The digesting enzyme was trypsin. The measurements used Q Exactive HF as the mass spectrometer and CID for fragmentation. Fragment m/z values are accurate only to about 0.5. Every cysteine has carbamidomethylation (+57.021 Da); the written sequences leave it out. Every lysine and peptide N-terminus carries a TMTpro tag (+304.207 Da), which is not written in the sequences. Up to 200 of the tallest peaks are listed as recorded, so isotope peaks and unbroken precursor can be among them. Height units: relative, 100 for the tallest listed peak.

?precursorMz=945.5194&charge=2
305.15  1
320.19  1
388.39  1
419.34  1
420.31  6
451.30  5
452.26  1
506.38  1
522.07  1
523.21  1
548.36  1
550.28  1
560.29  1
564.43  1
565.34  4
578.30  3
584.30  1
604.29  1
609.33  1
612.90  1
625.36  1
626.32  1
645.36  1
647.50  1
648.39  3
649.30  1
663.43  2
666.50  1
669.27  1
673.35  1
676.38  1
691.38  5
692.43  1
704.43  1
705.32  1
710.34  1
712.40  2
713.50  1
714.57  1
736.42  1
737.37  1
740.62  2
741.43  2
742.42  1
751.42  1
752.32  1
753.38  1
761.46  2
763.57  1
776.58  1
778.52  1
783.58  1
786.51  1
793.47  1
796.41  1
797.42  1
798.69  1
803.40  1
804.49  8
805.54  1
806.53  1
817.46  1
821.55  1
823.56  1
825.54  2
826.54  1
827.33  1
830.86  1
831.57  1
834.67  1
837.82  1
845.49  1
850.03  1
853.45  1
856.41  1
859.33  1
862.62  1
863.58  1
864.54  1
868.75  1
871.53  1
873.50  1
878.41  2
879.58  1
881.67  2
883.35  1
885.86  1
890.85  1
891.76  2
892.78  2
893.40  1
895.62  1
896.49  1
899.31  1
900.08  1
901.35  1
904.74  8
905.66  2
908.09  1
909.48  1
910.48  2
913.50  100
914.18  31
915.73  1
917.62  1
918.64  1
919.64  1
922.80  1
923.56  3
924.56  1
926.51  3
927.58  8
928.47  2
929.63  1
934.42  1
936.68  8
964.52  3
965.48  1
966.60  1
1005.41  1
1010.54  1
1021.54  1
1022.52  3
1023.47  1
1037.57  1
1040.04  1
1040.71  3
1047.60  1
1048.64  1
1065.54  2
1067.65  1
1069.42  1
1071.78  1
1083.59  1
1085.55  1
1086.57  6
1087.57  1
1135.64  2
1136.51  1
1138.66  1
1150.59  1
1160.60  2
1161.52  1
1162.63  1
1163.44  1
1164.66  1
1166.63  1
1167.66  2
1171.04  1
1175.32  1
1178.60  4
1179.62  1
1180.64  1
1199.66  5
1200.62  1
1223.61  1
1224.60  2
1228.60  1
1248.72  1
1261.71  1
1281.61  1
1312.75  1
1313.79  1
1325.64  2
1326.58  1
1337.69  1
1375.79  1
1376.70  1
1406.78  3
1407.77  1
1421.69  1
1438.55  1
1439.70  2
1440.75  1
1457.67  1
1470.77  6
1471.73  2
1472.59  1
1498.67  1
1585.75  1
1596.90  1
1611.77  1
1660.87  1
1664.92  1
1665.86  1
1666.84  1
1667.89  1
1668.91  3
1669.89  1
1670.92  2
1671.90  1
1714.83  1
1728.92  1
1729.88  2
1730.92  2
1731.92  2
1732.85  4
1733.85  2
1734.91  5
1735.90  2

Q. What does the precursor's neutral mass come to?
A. That works out to 1889.024 Da: (m/z − 1.00728) × 2.

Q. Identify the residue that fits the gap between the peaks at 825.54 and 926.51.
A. The gap is 100.97, which matches threonine (T), residue mass 101.05.

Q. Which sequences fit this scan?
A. DGTILCTLM[Oxidation]NK
Probability: 99%

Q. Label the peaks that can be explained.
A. 420.31: b1; 451.30: y1; 452.26: y1 isotope; 565.34: y2; 578.30: b3; 691.38: b4; 692.43: b4 isotope; 712.40: y3; 713.50: y3 isotope; 804.49: b5; 805.54: b5 isotope; 825.54: y4; 826.54: y4 isotope; 926.51: y5; 964.52: b6; 965.48: b6 isotope; 1065.54: b7; 1086.57: y6; 1087.57: y6 isotope; 1178.60: b8; 1179.62: b8 isotope; 1199.66: y7; 1200.62: y7 isotope; 1470.77: y10; 1471.73: y10 isotope

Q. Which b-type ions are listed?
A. b1, b3, b4, b5, b6, b7 and b8.